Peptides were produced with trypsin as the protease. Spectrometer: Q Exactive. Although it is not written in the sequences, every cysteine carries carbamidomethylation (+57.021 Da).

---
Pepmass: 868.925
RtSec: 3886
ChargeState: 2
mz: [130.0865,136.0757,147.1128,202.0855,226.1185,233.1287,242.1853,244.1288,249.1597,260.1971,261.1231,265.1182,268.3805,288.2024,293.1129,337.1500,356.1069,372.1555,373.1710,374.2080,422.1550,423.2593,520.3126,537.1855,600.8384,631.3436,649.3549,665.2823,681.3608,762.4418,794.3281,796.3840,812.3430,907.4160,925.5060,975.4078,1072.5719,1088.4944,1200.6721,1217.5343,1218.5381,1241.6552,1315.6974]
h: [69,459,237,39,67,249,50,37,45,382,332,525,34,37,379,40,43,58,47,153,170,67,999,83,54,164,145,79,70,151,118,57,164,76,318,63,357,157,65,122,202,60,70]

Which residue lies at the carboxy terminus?
Lysine (K)

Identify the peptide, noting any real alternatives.
#1 YEEDKFYLEPYLK, probability 0.99

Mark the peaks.
y1 at 147.1128; y2 at 260.1971; y3 at 423.2593; y4 at 520.3126; y5 at 649.3549; y6 at 762.4418; y7 at 925.5060; y8 at 1072.5719; y9 at 1200.6721; y9 2+ at 600.8384; y10 at 1315.6974; b2 at 293.1129; b3 at 422.1550; b4 at 537.1855; b5 at 665.2823; b6 at 812.3430; b7 at 975.4078; b8 at 1088.4944; b9 at 1217.5343; y1-NH3 at 130.0865; y2-H2O at 242.1853; y5-H2O at 631.3436; b6-H2O at 794.3281; a2 at 265.1182; internal PY-CO at 233.1287; internal DK at 244.1288; internal PY at 261.1231; internal EDK at 373.1710; internal PYL at 374.2080; immonium Y at 136.0757

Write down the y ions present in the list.
y1, y2, y3, y4, y5, y6, y7, y8, y9 and y10.